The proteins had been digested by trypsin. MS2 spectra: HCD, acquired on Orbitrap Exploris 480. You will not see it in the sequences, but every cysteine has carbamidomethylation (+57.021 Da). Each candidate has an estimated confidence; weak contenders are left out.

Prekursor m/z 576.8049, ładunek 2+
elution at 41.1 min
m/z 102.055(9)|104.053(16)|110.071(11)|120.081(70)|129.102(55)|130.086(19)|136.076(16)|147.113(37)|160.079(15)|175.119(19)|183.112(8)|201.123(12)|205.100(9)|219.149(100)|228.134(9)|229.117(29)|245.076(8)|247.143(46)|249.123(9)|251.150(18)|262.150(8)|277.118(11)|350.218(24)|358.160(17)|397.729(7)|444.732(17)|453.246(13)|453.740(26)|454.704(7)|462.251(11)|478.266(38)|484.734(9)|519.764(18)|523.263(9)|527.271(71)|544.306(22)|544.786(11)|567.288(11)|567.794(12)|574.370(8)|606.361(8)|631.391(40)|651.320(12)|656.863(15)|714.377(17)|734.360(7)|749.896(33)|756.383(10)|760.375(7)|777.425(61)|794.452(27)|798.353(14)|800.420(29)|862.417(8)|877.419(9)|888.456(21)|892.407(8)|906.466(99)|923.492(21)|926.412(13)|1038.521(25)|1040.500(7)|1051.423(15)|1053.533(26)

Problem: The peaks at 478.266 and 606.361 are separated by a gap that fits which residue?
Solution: The spacing of 128.095 matches lysine (K), whose residue mass is 128.095.

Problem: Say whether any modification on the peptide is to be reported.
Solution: No, nothing to report.

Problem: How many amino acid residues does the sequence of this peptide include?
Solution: A total of 10 residues.

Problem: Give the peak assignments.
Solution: [(147.113, "y1"), (478.266, "y4"), (606.361, "y5"), (777.425, "y7"), (906.466, "y8"), (453.740, "y8²⁺"), (1053.533, "y9"), (527.271, "y9²⁺"), (247.143, "b2"), (129.102, "y1-H2O"), (130.086, "y1-NH3"), (888.456, "y8-H2O"), (444.732, "y8-H2O²⁺"), (219.149, "a2"), (567.794, "prec-H2O²⁺"), (249.123, "internal FE-CO"), (277.118, "internal FE"), (102.055, "Imm-E"), (120.081, "Imm-F")]

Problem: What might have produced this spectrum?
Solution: {"VFEGNKPSFK": "99%"}